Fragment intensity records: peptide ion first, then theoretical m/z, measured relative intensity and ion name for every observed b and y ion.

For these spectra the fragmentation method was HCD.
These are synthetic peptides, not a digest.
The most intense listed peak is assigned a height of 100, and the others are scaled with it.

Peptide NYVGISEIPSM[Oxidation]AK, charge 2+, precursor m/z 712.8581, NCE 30
147.113 2 y1
218.150 1 y2
278.114 68 b2
365.185 3 y3
377.182 57 b3
434.203 24 b4
452.217 2 y4
547.287 7 b5
549.270 100 y5
574.305 2 y11++
662.354 20 y6
763.362 2 b7
791.397 14 y7
876.446 2 b8
878.429 66 y8
991.513 13 y9
1048.534 86 y10
1147.603 32 y11

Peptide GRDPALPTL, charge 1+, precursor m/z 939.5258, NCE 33
214.130 12 b2
233.150 4 y2
329.157 100 b3
330.202 41 y3
443.286 7 y4
497.247 12 b5
610.331 28 b6
611.376 6 y6
707.383 2 b7
808.431 6 b8
882.504 1 y8

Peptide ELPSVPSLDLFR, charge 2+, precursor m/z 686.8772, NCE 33
175.119 6 y1
243.134 5 b2
424.237 9 y7++
435.271 10 y3
473.771 3 y8++
526.287 3 b5
550.298 3 y4
565.814 6 y10++
663.382 2 y5
750.414 6 y6
847.467 100 y7
946.536 7 y8
1033.568 11 y9
1130.620 18 y10

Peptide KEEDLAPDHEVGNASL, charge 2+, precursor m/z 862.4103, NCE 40
110.071 100 imm. H
132.102 15 y1
219.134 27 y2
258.145 24 b2
290.171 3 y3
387.187 29 b3
471.220 3 y9++
502.214 33 b4
518.241 39 b9++
582.762 30 b10++
615.298 15 b5
632.296 5 b11++
660.807 4 b12++
669.320 8 y13++
686.336 37 b6
717.828 4 b13++
826.405 5 y8
898.415 37 b8
1035.474 9 b9
1038.485 5 y10
1109.522 3 y11
1164.517 5 b10

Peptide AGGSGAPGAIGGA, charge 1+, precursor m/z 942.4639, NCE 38
129.066 7 b2
147.076 12 y2
186.087 8 b3
204.098 28 y3
273.119 11 b4
317.182 31 y4
330.141 34 b5
388.219 4 y5
401.178 20 b6
445.241 4 y6
498.231 7 b7
542.293 100 y7
555.252 13 b8
613.330 2 y8
626.289 15 b9
739.373 2 b10

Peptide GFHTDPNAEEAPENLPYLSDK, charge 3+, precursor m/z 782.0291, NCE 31
147.113 8 y1
262.140 8 y2
328.145 1 b6++
342.156 13 b3
349.172 27 y3
361.690 3 y6++
385.167 8 b7++
420.685 20 b8++
443.204 7 b4
462.256 16 y4
485.207 15 b9++
549.728 10 b10++
558.231 40 b5
585.247 3 b11++
588.301 44 y10++
623.819 6 y11++
625.319 6 y5
655.283 3 b6
722.372 100 y6
769.326 18 b7
811.858 2 b15++
835.456 12 y7
840.363 29 b8
949.499 23 y8
969.406 26 b9
1078.542 14 y9
1098.449 20 b10
1169.486 27 b11
1175.594 60 y10
1246.631 7 y11
1375.674 3 y12

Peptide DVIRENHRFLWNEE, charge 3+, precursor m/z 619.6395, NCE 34
148.060 40 y1
215.103 8 b2
277.103 4 y2
432.720 2 b7++
484.288 2 b4
510.770 28 b8++
584.305 22 b9++
613.330 8 b5
640.847 62 b10++
727.373 9 b6
733.886 51 b11++
790.908 100 b12++
821.908 3 y12++
855.429 23 b13++
864.432 5 b7

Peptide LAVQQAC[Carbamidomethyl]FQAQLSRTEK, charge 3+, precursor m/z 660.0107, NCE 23
185.128 41 b2
284.197 18 b3
412.255 9 b4
540.314 6 b5
684.340 18 y11++
719.859 50 y12++
783.888 88 y13++
847.918 100 y14++
897.452 79 y15++
932.970 24 y16++

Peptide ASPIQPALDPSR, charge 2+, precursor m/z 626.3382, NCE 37
159.076 2 b2
175.119 8 y1
256.129 6 b3
359.204 100 y3
369.213 3 b4
378.206 2 y7++
474.231 6 y4
497.272 1 b5
587.315 3 y5
658.352 6 y6
755.405 92 y7
883.463 17 y8
996.547 5 y9
1093.600 3 y10

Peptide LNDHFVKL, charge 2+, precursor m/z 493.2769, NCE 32
132.102 47 y1
228.134 21 b2
260.197 63 y2
322.200 8 y5++
343.161 9 b3
359.265 12 y3
379.713 4 y6++
427.730 16 b7++
436.735 49 y7++
480.220 39 b4
506.334 17 y4
627.289 100 b5
643.393 21 y5
726.357 77 b6
758.420 20 y6
872.462 51 y7

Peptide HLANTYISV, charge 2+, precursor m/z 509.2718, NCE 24
118.086 30 y1
205.118 100 y2
251.150 3 b2
318.202 9 y3
350.674 22 b6++
407.216 15 b7++
436.230 1 b4
450.732 26 b8++
481.266 2 y4
537.278 21 b5
700.341 73 b6
813.425 93 b7
900.457 34 b8